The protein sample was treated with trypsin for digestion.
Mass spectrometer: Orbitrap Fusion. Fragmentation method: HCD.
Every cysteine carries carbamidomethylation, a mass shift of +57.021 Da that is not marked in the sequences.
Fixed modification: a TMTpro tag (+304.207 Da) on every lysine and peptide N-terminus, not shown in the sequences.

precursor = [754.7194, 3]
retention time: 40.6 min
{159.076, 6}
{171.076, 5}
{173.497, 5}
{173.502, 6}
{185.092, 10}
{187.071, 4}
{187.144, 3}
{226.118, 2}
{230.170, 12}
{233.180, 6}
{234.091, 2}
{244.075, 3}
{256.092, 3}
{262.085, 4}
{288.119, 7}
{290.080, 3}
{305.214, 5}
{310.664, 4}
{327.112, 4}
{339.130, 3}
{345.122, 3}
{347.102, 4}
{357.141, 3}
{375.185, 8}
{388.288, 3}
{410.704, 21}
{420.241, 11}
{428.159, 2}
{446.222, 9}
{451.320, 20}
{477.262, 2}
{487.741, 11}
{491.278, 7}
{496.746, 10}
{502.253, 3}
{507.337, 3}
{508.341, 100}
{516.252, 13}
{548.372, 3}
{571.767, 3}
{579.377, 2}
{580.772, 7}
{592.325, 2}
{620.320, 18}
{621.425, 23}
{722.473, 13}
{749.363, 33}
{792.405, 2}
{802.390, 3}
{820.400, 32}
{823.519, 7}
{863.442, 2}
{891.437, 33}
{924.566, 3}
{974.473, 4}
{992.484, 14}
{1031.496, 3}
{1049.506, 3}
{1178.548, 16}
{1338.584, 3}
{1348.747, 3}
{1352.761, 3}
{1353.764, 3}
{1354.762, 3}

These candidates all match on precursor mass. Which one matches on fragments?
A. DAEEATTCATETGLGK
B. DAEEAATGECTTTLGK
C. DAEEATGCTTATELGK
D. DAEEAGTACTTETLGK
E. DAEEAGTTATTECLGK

B = DAEEAATGECTTTLGK. Matched b and y ion counts: 8 for A, 16 for B, 8 for C, 10 for D and 9 for E.

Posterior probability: 0.99
Peak labels: y(2) = 508.341 | b(6) = 891.437 | b(4) = 749.363 | b(5) = 820.400 | y(3) = 621.425 | y(1) = 451.320 | b(3) = 620.320 | b(9) = 1178.548 | b(7) = 992.484 | y(4) = 722.473 | b(1) = 420.241 | y(5) = 823.519 | b(2) = 491.278 | internal-TGE = 288.119 | internal-TG = 159.076 | tag ion = 305.214 | internal-CT = 262.085 | b(7)-H2O = 974.473 | internal-GE = 187.071 | internal-GEC = 347.102 | y(6) = 924.566 | b(8)-H2O = 1031.496 | b(10) = 1338.584 | b(8) = 1049.506 | b(5)-H2O = 802.390 | internal-EC = 290.080 | internal-CT-H2O = 244.075 | a(3) = 592.325 | a(6) = 863.442 | a(5) = 792.405 | internal-CT-CO = 234.091